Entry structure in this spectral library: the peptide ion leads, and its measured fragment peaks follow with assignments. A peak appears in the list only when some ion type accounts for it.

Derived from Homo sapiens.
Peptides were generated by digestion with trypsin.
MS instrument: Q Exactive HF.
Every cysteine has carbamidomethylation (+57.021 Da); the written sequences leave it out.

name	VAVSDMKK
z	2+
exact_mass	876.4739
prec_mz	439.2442
# Mass,Rel. Int.,ion
104.0531,0.09,imm M
129.1024,1.00,y1-H2O
130.0863,0.13,y1-NH3
143.1180,0.99,a2
147.1133,0.12,y1
159.1125,0.03,int. VS-CO
171.1128,0.78,b2
187.1081,0.03,int. VS
240.1337,0.03,int. AVS-H2O
257.1964,0.06,y2-H2O
258.1454,0.02,int. AVS
260.1427,0.19,int. MK
270.1812,0.03,b3
275.2073,0.26,y2
284.1257,0.03,int. VSD-H2O
302.1346,0.25,int. VSD
334.1063,0.03,int. SDM
354.1888,0.08,y6^2
373.1707,0.08,int. AVSD
389.7095,0.06,y7^2
406.2476,0.29,y3
433.1761,0.03,int. VSDM
462.2022,0.02,int. SDMK
521.2759,0.12,y4
590.3019,0.02,y5-H2O
608.3080,0.58,y5
689.3691,0.04,y6-H2O
707.3766,0.52,y6
778.4131,0.54,y7
Probability: 99%